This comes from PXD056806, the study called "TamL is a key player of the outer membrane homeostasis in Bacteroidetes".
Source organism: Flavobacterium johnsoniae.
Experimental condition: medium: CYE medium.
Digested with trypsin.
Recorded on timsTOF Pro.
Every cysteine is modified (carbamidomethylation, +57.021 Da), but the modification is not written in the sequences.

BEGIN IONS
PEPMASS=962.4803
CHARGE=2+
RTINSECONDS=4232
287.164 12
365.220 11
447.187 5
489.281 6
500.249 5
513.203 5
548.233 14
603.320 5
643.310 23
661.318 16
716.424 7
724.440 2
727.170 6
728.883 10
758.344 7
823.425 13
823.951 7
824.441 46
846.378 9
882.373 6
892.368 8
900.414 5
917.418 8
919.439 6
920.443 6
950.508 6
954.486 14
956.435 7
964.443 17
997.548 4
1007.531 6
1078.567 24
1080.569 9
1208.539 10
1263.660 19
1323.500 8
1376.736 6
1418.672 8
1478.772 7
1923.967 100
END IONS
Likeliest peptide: YDPATIGQAGSFLNSNIR (confidence 99%)
Elemental formula: C84H130N24O28 | Theoretical neutral mass: 1922.9486 Da | Error: -1.3 ppm | Intensity explained: 57% | Cleavages seen: 10 of 17 | Protein: Protein involved in gliding motility SprA (SAMN05444388_101261, A0A1M5G5I4) | Location: 388-405
Peak annotations: 447.187 is b4 | 489.281 is y4 | 548.233 is b5 | 603.320 is y5 | 643.310 is b6-18 | 661.318 is b6 | 823.425 is y16^2 | 900.414 is b9-17 | 917.418 is b9 | 950.508 is y8 | 956.435 is b10-18 | 1007.531 is y9 | 1078.567 is y10 | 1208.539 is b12 | 1263.660 is y12 | 1376.736 is y13 | 1418.672 is b14-17 | 1923.967 is precursor